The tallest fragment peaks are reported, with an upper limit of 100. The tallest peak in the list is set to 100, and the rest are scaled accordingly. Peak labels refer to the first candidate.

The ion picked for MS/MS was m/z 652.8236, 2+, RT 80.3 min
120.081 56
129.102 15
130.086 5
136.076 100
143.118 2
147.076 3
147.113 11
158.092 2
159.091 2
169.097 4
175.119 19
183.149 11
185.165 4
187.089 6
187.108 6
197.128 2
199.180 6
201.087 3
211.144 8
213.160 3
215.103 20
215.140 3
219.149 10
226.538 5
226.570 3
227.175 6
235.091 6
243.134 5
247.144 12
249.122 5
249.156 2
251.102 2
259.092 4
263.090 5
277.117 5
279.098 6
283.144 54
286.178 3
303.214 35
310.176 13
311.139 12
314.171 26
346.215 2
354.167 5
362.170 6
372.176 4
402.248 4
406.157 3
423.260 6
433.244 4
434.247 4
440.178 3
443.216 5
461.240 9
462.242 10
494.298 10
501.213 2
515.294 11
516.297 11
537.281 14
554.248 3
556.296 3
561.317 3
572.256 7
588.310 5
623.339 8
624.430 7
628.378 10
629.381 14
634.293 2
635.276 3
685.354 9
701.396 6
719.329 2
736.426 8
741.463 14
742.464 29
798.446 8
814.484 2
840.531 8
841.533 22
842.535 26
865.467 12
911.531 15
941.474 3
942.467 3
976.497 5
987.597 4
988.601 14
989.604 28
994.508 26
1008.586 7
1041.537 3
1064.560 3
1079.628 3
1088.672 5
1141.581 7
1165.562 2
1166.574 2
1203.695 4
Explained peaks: 147.11 = y1; 310.18 = y2; 423.26 = y3; 494.30 = y4; 623.34 = y5; 736.43 = y6; 865.47 = y7; 994.51 = y8; 1141.58 = y9; 311.14 = b2; 440.18 = b3; 129.10 = y1-H2O; 130.09 = y1-NH3; 976.50 = y8-H2O; 283.14 = a2; 314.17 = internal IEA; 354.17 = internal EEI-H2O; 372.18 = internal EEI; 443.22 = internal EIEA; 120.08 = imm(F); 136.08 = imm(Y)
First choice: YFEEIEALYK
Assignment confidence: high, 99%
Elemental formula: C63H89N11O19
Calculated monoisotopic mass: 1303.6336 Da
Intensity explained: 40%
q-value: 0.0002
Observed mass: 1303.633 Da

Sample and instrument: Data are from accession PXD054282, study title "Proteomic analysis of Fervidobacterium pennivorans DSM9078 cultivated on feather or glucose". Organism: Fervidobacterium pennivorans DSM 9078. Conditions of this sample: strain: DSM 9078; genome: CP003260. Protease used: trypsin. The experiment used Orbitrap Exploris 480 as its mass spectrometer.